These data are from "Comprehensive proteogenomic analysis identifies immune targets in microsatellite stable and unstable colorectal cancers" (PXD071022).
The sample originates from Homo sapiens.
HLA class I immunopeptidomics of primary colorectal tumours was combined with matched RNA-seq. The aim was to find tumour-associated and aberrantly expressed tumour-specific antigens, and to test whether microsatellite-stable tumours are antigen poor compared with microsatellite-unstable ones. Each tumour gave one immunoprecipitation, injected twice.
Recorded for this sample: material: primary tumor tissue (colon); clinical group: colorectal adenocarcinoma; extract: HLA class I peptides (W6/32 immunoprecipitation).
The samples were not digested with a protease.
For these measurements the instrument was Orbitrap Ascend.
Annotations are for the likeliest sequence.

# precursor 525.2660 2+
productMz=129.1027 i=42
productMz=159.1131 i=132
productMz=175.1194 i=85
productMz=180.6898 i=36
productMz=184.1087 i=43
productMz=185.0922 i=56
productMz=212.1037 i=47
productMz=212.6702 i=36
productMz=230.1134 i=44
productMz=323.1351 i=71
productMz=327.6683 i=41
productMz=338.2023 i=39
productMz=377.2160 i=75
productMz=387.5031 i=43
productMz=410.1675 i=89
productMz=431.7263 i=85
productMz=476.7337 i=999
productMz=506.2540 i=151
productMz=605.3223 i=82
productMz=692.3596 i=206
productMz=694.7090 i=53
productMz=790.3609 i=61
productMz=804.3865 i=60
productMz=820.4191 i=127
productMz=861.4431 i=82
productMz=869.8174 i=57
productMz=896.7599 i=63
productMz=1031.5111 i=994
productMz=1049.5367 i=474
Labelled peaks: 175.1194 y_1 +R; 377.2160 y_3 +TT; 506.2540 y_4 +E; 605.3223 y_5 +V; 692.3596 y_6 +S; 820.4191 y_7 +Q; 230.1134 b_2 +QT; 212.1037 b_2-H2O
Proposed sequence: QTQSVETTR (confidence 99%)
Modifications: none; Elemental formula: C41H72N14O18; Monoisotopic mass: 1048.5149 Da; Mass error: +2.4 ppm; Explained intensity: 19%; Bond coverage: 6 of 8; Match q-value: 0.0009; Protein match: Mucin-4 (MUC4, Q99102); Position in protein: 326-334; Taxon: Homo sapiens; Residues whose order the peaks leave open: Q1-T2